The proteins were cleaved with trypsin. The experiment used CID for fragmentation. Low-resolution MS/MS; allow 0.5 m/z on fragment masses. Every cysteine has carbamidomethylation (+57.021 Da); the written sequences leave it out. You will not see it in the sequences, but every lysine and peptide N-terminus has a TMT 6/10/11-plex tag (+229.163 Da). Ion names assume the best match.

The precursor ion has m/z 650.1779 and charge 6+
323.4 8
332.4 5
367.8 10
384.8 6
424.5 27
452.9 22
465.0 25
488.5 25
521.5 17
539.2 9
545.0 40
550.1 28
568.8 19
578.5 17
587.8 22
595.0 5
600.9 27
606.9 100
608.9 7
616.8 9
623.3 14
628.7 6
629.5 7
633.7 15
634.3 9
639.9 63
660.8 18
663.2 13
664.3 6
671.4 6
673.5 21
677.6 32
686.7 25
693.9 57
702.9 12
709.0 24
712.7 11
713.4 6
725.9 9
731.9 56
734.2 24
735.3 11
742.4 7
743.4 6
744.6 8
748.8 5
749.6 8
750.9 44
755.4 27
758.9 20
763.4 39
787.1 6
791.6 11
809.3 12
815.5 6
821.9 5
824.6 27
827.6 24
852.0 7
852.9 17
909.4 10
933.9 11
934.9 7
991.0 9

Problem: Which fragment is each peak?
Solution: {"y5++": 384.8, "y6++": 465.0, "y7++": 521.5, "b9++": 545.0, "y8++": 578.5, "y16+++": 677.6, "y10++": 686.7, "y17+++": 731.9, "y11++": 750.9, "y12++": 824.6, "y20+++": 827.6, "b16++": 933.9}

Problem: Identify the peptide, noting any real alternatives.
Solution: FQSAAIGALQEASEAYLVGLFEDTNLCAIHAK
Certainty: 99%

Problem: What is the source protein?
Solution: Histone H3.3 (H3-3a, P84244), residues 85 to 116; it is shared, with other genes numbering 2.

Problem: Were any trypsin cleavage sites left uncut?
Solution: No missed cleavages.

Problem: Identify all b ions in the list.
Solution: b9 and b16.